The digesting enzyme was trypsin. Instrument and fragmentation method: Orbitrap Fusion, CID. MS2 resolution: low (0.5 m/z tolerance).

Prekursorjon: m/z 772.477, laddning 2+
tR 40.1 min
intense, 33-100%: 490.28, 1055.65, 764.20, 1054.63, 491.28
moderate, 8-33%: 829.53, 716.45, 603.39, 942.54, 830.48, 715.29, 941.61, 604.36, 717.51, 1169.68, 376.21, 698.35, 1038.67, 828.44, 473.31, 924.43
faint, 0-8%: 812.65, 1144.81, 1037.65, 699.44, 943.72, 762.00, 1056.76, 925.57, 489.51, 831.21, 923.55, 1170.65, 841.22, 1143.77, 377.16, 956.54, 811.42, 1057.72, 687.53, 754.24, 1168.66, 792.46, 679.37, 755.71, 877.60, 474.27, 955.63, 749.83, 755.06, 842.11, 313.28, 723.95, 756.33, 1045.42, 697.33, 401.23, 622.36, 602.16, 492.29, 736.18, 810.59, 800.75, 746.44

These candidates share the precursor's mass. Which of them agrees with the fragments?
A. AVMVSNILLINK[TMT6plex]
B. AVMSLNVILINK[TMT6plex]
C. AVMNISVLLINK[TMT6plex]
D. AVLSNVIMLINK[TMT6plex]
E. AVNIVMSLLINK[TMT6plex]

A; AVMVSNILLINK[TMT6plex].

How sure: almost certain
Labelled peaks: y1 376.21, y1 M+1 377.16, b4 401.23, y2-NH3 473.31, y2-NH3 M+1 474.27, y2 490.28, y2 M+1 491.28, y3 603.39, b7-H2O 697.33, b7-NH3 or y4-H2O 698.35, b7 715.29, y4 716.45, y4 M+1 717.51, b8-NH3 811.42, b8 828.44, y5 829.53, y5 M+1 830.48, b9-H2O 923.55, b9-NH3 924.43, b9 941.61, y6 942.54, y6 M+1 943.72, b10-NH3 1037.65, y7-H2O 1038.67, b10 1054.63, y8 1143.77, b11 1168.66